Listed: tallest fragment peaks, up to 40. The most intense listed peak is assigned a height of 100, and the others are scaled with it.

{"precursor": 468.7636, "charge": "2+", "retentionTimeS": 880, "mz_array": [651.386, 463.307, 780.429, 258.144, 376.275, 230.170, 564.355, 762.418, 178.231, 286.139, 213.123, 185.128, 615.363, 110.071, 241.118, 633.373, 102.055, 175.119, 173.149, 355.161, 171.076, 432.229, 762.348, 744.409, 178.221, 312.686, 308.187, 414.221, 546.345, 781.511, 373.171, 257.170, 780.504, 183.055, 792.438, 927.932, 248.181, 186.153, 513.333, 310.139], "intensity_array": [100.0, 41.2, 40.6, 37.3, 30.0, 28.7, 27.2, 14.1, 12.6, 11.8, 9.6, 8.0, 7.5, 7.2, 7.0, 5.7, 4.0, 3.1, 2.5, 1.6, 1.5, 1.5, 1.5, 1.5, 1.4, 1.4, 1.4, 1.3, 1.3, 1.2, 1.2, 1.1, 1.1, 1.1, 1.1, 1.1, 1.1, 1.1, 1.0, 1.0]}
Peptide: [+42.0106]-TAASTSK[+229.1629] [0.95]
Modifications: acetylation on the N-terminus and a TMT 6/10/11-plex tag on K7; Formula: C36[13C]4H70N9[15N]O15; Error: -0.0 ppm; Share of listed intensity explained: 67%; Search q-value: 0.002; Neutral mass: 935.513 Da; Residues the ladder does not order: T1-A3
Peaks accounted for: 230.170 (whole tag), 258.144 (a3), 286.139 (b3), 355.161 (b4-H2O), 373.171 (b4), 376.275 (y1), 463.307 (y2), 546.345 (y3-H2O), 564.355 (y3), 633.373 (y4-H2O), 651.386 (y4)

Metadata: The sample is from Rattus norvegicus. Enzymatic digestion was performed using trypsin. Instrument = Q Exactive; fragmentation = HCD.